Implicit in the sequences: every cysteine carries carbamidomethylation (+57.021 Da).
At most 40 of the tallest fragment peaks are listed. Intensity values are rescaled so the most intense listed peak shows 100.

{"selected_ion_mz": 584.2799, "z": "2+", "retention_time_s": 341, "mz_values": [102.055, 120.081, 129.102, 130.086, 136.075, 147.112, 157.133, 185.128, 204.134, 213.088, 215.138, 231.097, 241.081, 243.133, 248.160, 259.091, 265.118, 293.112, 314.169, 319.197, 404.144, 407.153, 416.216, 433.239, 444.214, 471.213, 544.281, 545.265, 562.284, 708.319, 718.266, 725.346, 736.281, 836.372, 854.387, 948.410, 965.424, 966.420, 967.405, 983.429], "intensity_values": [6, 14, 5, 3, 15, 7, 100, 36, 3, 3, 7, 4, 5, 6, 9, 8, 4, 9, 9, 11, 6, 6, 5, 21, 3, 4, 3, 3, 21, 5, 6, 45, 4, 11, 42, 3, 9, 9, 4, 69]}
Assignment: ALEEYENATK, very strong, 99%
Mods: none
Monoisotopic mass: 1166.5455 Da
Explained intensity: 90%
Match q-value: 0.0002
Precursor neutral mass: 1166.545 Da
Residues the ladder does not order: A1-L2
Fragment ions: y1 (147.112), y2 (248.160), y3 (319.197), y4 (433.239), y5 (562.284), y6 (725.346), y7 (854.387), y8 (983.429), b2 (185.128), b3 (314.169), y1-18 (129.102), y1-17 (130.086), y4-17 (416.216), y6-17 (708.319), y7-18 (836.372), y8-18 (965.424), a2 (157.133), int(LE-28) (215.138), int(EE-28) (231.097), int(EE-18) (241.081), int(LE) (243.133), int(EE) (259.091), int(EY-28) (265.118), int(EY) (293.112), int(YEN) (407.153), imm. E (102.055), imm. Y (136.075), y8-18 isotope (966.420)

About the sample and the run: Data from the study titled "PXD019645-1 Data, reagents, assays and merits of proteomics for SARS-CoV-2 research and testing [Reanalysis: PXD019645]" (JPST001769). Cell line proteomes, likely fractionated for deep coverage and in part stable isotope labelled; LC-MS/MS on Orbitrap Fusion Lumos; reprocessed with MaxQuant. Protein cleavage by trypsin. The mass spectrometer used for acquisition was Orbitrap Fusion Lumos.